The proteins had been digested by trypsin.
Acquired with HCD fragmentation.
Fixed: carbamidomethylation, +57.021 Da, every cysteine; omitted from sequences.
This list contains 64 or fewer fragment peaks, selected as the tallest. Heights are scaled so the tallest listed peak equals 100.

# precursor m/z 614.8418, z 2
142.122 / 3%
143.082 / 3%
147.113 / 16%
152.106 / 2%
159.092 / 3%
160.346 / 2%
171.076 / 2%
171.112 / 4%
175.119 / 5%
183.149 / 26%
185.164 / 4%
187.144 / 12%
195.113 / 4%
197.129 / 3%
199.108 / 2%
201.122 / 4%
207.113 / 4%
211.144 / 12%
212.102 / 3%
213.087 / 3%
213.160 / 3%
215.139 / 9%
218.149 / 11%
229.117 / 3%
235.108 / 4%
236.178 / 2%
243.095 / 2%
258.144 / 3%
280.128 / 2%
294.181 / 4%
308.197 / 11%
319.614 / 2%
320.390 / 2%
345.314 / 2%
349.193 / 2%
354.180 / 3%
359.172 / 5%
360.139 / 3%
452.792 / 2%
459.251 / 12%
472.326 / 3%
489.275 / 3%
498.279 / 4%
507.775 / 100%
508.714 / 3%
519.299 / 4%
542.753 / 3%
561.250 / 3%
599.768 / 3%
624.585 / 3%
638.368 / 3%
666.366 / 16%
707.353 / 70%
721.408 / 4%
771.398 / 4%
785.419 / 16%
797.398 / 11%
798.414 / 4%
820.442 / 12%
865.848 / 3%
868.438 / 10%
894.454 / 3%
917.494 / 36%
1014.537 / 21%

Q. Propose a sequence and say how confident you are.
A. LTPPLPNFMAK
Match confidence: almost certain, 99%

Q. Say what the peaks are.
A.
507.775 → y9^2
707.353 → y6
917.494 → y8
183.149 → internal PL-CO
1014.537 → y9
147.113 → y1
820.442 → y7
187.144 → a2
211.144 → internal PL
459.251 → y8^2
218.149 → y2
308.197 → internal PPL
215.139 → b2
359.172 → internal PNF
201.122 → y2-NH3
294.181 → b3-H2O
195.113 → internal PP
171.112 → internal TP-CO
561.250 → internal PNFMA
212.102 → internal PN
197.129 → b2-H2O
354.180 → y6^2
349.193 → y3
199.108 → internal TP